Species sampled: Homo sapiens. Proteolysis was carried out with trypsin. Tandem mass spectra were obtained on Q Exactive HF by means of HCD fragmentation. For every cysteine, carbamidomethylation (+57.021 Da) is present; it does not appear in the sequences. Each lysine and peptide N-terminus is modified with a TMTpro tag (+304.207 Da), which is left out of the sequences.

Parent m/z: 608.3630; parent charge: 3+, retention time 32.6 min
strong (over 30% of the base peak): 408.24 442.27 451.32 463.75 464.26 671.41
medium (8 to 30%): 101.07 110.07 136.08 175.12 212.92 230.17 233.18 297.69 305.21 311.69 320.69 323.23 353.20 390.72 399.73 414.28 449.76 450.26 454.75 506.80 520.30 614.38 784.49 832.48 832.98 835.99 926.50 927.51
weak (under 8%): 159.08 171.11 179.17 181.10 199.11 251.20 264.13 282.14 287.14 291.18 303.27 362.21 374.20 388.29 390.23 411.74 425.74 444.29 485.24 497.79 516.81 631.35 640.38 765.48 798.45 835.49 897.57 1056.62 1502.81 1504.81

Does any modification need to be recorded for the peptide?
No, none to report.

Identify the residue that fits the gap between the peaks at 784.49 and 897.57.
The match is leucine or isoleucine (L/I): gap 113.08, residue mass 113.08.

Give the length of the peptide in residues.
11 residues.

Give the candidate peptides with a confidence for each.
HPTTGQILGYK (0.99)

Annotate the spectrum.
101.07 -> imm. Q | 110.07 -> imm. H | 136.08 -> imm. Y | 159.08 -> internal TG | 171.11 -> internal LG | 181.10 -> internal PT-H2O | 199.11 -> internal PT | 287.14 -> internal TGQ | 305.21 -> tag ion | 311.69 -> b3-H2O^2+ | 320.69 -> b3^2+ | 362.21 -> b4-H2O^2+ | 390.72 -> b5-H2O^2+ | 399.73 -> b5^2+ | 414.28 -> a1 | 442.27 -> b1 | 451.32 -> y1 | 454.75 -> b6-H2O^2+ | 463.75 -> b6^2+ | 485.24 -> internal PTTGQ | 520.30 -> b7^2+ | 614.38 -> y2 | 640.38 -> b3 | 671.41 -> y3 | 784.49 -> y4 | 798.45 -> b5 | 897.57 -> y5 | 926.50 -> b6 | 927.51 -> b6 13C

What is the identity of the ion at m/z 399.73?
Ion: b5^2+. m/z: 399.73. Corresponds to the first 5 residues (HPTTG), charge 2+.

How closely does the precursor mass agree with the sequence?
Theory gives m/z 608.3605; the error is then +4.0 ppm.